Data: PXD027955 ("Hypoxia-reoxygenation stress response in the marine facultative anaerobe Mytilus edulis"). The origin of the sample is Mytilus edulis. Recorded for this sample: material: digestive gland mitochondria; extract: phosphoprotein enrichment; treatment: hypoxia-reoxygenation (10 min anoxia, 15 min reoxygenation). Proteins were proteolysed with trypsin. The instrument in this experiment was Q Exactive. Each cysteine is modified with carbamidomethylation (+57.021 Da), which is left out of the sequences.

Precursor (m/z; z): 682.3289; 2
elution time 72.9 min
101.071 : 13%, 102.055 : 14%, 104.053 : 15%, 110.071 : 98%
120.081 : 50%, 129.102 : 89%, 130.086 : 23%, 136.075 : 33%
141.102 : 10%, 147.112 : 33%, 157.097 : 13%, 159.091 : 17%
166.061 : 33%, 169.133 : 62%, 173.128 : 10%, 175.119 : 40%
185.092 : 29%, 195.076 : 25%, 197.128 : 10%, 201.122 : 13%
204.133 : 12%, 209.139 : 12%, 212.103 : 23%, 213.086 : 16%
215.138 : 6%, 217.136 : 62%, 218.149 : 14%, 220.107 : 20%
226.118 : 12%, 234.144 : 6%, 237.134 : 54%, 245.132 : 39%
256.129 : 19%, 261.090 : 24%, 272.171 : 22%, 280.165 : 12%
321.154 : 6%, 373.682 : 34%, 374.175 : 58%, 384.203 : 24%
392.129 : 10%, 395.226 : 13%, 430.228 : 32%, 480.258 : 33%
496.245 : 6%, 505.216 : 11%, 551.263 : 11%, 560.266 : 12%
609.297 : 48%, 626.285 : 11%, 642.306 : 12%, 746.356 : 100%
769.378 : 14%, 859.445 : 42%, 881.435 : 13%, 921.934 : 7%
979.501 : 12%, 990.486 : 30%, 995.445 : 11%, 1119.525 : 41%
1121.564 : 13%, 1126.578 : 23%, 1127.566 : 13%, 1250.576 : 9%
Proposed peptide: LMEMIHEAAYR
Assignment confidence: almost certain
PTMs: none
Precursor error: +0.6 ppm
Backbone bonds with an ion: 8 of 10
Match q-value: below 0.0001
Organism: Mytilus edulis
Measured neutral mass: 1362.643 Da
Order taken from the database: A8-Y10
Marked peaks: 102.055 (immonium E), 104.053 (immonium M), 110.071 (immonium H), 136.075 (immonium Y), 175.119 (y1), 217.136 (a2), 245.132 (b2), 261.090 (int. ME), 321.154 (y2-NH3), 373.682 (y6^2+), 374.175 (b3), 392.129 (int. MEM), 430.228 (y7^2+), 480.258 (y4), 505.216 (b4), 551.263 (y9-H2O^2+), 560.266 (y9^2+), 609.297 (y5), 746.356 (y6), 859.445 (y7), 990.486 (y8), 1119.525 (y9), 1250.576 (y10)